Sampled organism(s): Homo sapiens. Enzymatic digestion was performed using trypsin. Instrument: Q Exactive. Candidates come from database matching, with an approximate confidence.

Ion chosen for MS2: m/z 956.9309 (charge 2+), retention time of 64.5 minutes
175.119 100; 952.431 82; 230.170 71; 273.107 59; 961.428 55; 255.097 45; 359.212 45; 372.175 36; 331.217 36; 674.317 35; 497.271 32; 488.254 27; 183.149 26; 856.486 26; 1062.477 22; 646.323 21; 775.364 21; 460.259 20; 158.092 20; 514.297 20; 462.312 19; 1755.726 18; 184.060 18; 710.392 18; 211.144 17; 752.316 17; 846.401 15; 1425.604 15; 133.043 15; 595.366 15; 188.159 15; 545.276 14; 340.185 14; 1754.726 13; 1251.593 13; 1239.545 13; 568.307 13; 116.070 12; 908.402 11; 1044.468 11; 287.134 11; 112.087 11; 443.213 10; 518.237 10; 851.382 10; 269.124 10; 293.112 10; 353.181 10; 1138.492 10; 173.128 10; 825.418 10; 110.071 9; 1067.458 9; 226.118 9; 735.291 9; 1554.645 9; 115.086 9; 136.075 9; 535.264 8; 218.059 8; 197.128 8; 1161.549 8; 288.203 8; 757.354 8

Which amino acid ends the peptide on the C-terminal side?
Arginine (R).

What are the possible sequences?
[TMT6plex]-EEGETADTVGC[Carbamidomethyl]C[Carbamidomethyl]SLR
Confidence in the match: confident

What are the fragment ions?
112.087 (imm. R-NH3); 133.043 (imm. C(cam)); 158.092 (y1-NH3); 175.119 (y1); 218.059 (internal GC[Carbamidomethyl]); 230.170 (cleaved tag); 288.203 (y2); 331.217 (a1); 359.212 (b1); 460.259 (a2); 488.254 (b2); 518.237 (y4-NH3); 535.264 (y4); 545.276 (b3); 646.323 (a4); 674.317 (b4); 735.291 (y6-NH3); 752.316 (y6); 757.354 (b5-H2O); 775.364 (b5); 846.401 (b6); 851.382 (y7); 952.431 (y8); 961.428 (b7); 1044.468 (b8-H2O); 1062.477 (b8); 1067.458 (y9); 1138.492 (y10); 1161.549 (b9); 1239.545 (y11); 1425.604 (y13); 1554.645 (y14)

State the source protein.
DNA topoisomerase 1 (TOP1, P11387), residues 494 to 508.